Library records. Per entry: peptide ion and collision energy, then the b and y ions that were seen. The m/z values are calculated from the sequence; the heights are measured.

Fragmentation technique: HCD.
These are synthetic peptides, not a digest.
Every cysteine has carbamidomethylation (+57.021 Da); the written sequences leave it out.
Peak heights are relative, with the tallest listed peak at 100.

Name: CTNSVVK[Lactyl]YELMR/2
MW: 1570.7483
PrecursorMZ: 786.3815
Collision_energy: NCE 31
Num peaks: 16
175.119 40 y1
262.086 3 b2
306.159 8 y2
419.243 18 y3
463.161 1 b4
505.771 1 y7^2
512.742 9 b8^2
548.286 29 y4
706.366 6 y11^2
711.349 64 y5
911.466 70 y6
1010.534 100 y7
1109.602 37 y8
1153.519 3 b9
1196.634 27 y9
1310.677 41 y10

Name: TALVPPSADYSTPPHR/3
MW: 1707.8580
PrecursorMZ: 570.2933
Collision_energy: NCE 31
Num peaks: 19
173.092 72 b2
175.119 53 y1
253.645 4 y4^2
286.176 57 b3
312.178 5 y2
409.231 4 y3
506.283 25 y4
522.249 1 y9^2
607.331 4 y5
614.291 12 y11^2
662.818 100 y12^2
694.363 4 y6
737.419 1 b8
852.446 11 b9
857.426 17 y7
972.453 4 y8
1043.490 2 y9
1130.522 9 y10
1227.575 3 y11

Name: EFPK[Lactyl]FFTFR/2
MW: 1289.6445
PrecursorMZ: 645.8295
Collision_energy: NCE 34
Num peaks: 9
175.119 33 y1
277.118 4 b2
322.187 3 y2
423.235 10 y3
507.774 88 y7^2
570.303 25 y4
717.372 77 y5
917.488 49 y6
1014.541 100 y7

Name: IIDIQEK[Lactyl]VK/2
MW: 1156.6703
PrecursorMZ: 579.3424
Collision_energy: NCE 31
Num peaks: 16
147.113 21 y1
227.175 29 b2
246.181 5 y2
342.202 27 b3
352.203 1 y5^2
408.745 2 y6^2
446.297 11 y3
455.286 1 b4
522.800 2 y8^2
575.340 14 y4
583.345 1 b5
703.398 22 y5
816.483 22 y6
912.504 1 b7
931.509 100 y7
1044.594 20 y8

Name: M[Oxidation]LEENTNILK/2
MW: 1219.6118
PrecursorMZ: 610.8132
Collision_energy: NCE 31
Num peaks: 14
147.113 100 y1
260.197 28 y2
261.127 61 b2
373.281 11 y3
390.169 29 b3
487.324 10 y4
588.372 13 y5
633.255 5 b5
702.414 27 y6
734.303 2 b6
831.457 42 y7
960.500 89 y8
961.430 5 b8
1073.584 8 y9

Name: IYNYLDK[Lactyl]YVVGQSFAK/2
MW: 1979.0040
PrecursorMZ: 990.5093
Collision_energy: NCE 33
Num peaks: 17
147.113 18 y1
218.150 13 y2
277.155 52 b2
365.218 19 y3
391.198 83 b3
452.250 50 y4
554.261 19 b4
580.309 25 y5
637.330 100 y6
736.399 72 y7
835.467 55 y8
982.488 9 b7
998.531 62 y9
1198.647 32 y10
1313.674 71 y11
1426.758 36 y12
1589.821 12 y13

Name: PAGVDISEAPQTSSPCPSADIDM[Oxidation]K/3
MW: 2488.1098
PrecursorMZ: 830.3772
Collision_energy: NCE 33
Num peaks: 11
147.113 45 y1
169.097 49 b2
226.119 27 b3
409.175 54 y3
440.214 36 b5
526.723 35 y9^2
708.323 25 y6
795.355 100 y7
840.410 19 b9
892.408 39 y8
1161.017 19 y22^2

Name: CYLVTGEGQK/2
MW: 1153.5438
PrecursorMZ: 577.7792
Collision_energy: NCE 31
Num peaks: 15
147.113 24 y1
275.171 13 y2
324.101 97 b2
332.193 27 y3
437.185 59 b3
461.235 6 y4
518.257 34 y5
536.254 3 b4
619.305 90 y6
637.301 1 b5
718.373 93 y7
831.457 100 y8
880.387 1 b8
994.520 8 y9
1008.445 1 b9